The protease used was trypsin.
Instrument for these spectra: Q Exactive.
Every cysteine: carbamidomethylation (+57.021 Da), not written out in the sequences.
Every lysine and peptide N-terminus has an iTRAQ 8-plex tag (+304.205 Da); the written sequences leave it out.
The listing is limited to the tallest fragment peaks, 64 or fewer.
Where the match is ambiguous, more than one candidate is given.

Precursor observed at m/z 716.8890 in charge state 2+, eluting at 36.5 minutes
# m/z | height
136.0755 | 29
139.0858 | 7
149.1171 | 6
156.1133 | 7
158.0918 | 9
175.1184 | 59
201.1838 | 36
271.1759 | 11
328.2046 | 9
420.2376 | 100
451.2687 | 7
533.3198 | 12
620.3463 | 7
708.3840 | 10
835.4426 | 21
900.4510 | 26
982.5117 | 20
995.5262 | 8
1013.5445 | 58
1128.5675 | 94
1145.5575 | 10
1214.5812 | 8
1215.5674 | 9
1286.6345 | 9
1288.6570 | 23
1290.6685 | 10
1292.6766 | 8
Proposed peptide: DLSSQFYLR - almost certain
Molecular formula: C58[13C]7H101N16[15N]O19
Theoretical neutral mass: 1431.7665 Da
Bond coverage: 7 of 8
Cleavage: one end was not made by the enzyme
Peak assignments:
mz,ion
136.0755,immonium Y
158.0918,y1-17
175.1184,y1
271.1759,y2-17
420.2376,b1
451.2687,y3
533.3198,b2
620.3463,b3
708.3840,precursor-17^2
835.4426,b5
900.4510,y7
982.5117,b6
995.5262,y8-18
1013.5445,y8
1145.5575,b7